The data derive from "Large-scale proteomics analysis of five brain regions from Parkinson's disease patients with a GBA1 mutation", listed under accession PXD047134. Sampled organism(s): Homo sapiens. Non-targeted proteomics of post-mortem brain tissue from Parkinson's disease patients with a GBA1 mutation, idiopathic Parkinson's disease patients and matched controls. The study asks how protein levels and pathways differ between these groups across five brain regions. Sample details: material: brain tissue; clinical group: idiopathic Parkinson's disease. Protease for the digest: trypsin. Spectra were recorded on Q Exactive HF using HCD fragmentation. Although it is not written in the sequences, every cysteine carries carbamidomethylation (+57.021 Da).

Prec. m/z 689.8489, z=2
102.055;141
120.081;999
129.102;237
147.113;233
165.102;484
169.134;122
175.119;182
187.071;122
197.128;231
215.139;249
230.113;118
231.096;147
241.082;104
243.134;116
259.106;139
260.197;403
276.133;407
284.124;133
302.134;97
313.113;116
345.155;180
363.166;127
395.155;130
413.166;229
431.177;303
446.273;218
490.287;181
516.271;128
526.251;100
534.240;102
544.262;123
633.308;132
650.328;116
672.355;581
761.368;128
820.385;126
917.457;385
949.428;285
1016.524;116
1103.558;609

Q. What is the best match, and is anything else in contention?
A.
1. FQSVGVQVEEEK	99%

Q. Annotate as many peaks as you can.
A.
y1	147.113
y4	534.240
y5	633.308
y6	761.368
y8	917.457
y9	1016.524
b2	276.133
b3	363.166
y1-H2O	129.102
b2-NH3	259.106
b3-H2O	345.155
immonium E	102.055
immonium F	120.081